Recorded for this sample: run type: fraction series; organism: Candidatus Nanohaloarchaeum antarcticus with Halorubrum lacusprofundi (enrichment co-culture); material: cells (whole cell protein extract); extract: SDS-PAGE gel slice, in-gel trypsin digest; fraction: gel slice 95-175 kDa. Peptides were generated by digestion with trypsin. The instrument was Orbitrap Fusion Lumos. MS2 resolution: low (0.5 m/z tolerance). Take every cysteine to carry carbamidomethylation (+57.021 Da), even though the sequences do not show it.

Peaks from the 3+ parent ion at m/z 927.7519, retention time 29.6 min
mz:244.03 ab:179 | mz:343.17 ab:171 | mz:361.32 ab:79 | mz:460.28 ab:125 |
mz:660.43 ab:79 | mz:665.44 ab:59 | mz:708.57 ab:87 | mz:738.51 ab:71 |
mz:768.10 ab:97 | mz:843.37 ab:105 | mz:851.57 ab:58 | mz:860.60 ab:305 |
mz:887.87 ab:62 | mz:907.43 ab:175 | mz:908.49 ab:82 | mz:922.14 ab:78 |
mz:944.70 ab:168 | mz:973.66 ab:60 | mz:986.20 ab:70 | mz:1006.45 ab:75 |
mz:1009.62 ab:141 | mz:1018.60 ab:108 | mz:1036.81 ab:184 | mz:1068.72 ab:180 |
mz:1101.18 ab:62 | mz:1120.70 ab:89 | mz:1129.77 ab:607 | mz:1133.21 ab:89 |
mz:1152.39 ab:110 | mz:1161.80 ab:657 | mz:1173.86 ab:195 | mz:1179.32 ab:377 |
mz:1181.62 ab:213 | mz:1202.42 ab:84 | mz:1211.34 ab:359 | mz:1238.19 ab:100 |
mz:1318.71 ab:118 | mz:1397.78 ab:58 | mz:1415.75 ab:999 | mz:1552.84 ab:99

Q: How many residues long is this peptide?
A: A total of 26 residues.

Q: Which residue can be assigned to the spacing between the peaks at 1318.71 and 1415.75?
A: That is a gap of 97.04, so it matches proline (P) (residue mass 97.05).

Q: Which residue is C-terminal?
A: That is arginine (R).

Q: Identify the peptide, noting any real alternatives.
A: SSSVVGETM(+15.99)GDYHPHGDSAIYDTLAR
ID confidence: firm, 99%

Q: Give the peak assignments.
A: b4-H2O at 343.17 | b4 at 361.32 | b5 or y4 at 460.28 | y13(2+) at 708.57 | y6 at 738.51 | y14-H2O(2+) at 768.10 | y7 at 851.57 | y17(2+) at 944.70 | y9 at 1009.62 | y19(2+) at 1068.72 | y20(2+) at 1133.21 | y21(2+) or b22(2+) at 1161.80 | y11 at 1181.62 | y22(2+) at 1211.34 | y12 at 1318.71 | y13-H2O at 1397.78 | y13 at 1415.75 | y14 at 1552.84